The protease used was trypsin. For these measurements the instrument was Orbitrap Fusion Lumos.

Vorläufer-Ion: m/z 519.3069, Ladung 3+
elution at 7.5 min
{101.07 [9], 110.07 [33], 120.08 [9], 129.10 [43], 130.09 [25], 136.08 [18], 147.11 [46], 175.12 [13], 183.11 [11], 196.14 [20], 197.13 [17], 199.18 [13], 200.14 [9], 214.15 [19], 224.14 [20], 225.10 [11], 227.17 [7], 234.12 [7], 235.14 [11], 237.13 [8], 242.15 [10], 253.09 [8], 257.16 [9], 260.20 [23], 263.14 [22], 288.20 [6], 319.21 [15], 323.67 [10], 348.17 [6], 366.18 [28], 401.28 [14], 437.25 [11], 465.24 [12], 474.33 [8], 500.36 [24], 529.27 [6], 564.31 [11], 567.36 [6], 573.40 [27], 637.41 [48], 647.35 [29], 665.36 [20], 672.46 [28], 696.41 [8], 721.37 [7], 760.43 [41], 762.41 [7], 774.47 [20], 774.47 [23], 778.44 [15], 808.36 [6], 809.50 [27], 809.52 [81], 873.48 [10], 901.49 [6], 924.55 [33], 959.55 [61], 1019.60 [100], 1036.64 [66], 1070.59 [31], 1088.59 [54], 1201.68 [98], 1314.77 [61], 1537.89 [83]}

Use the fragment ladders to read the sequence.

Precursor record: m/z 519.3069 | charge 3+ | neutral mass 1554.899 Da.

y ions, from the C-terminus, starting at water plus a proton (19.018):
y1 175.12: +156.10 = R
y2 288.20: +113.08 = L/I
y3 401.28: +113.08 = L/I
y4 500.36: +99.08 = V
y5 637.41: +137.05 = H
y6 774.47: +137.06 = H
y8 959.55: +185.08 = maybe A + N, or G + Q; order not shown
y9 1088.59: +129.04 = E
y10 1201.68: +113.09 = L/I
y11 1314.77: +113.09 = L/I
Beyond the last y ion, up to the whole peptide (MH+): 241.14 = maybe L/I + Q; order not shown

Reading, N- to C-terminus: [241.14 Da]LLE[185.08 Da]HHVLLR (unresolved stretches are given as masses). Leu and Ile weigh the same, so both are written L.

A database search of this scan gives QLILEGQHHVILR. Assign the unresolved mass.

The gap of 241.14 is QL, calculated 241.143.
The gap of 185.08 is GQ, calculated 185.080.
The peptide's calculated mass is 1554.899 Da.

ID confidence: firm
Peaks accounted for: 175.12 [y1], 288.20 [y2], 401.28 [y3], 500.36 [y4], 637.41 [y5], 319.21 [y5(2+)], 774.47 [y6], 959.55 [y8], 1088.59 [y9], 1201.68 [y10], 1314.77 [y11], 242.15 [b2], 1070.59 [y9-H2O], 224.14 [b2-H2O], 901.49 [b8-H2O], 101.07 [a1], 214.15 [a2], 110.07 [immonium H]